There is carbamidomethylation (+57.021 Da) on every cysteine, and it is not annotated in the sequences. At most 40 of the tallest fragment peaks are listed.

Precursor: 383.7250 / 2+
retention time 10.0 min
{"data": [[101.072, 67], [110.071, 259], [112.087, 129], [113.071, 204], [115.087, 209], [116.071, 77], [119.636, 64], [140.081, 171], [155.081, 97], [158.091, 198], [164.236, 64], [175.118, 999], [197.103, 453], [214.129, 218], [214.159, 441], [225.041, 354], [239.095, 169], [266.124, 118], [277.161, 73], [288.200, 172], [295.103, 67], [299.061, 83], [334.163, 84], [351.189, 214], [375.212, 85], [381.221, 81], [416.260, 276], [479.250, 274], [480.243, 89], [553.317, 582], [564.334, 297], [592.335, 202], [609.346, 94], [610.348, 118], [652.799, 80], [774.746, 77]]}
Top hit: RGAGHLR
Match confidence: 45%
Alternatives: none in contention
Marked peaks: 175.118 [y1]; 288.200 [y2]; 553.317 [y5]; 277.161 [y5++]; 610.348 [y6]; 214.129 [b2]; 479.250 [b5]; 592.335 [b6]; 158.091 [y1-NH3]; 197.103 [b2-NH3]; 564.334 [a6]; 375.212 [p-NH3++]; 266.124 [int AGH]; 110.071 [immonium H]; 112.087 [immonium R-NH3]

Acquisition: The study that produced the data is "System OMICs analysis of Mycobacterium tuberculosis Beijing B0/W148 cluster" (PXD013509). The sample analysed here came from Mycobacterium tuberculosis. Sample conditions: material: cells; medium: Middlebrook 7H9 with OADC; extract: whole-cell lysate, in-gel trypsin digest. Enzyme used for proteolysis: trypsin. Analysis was carried out on Q Exactive.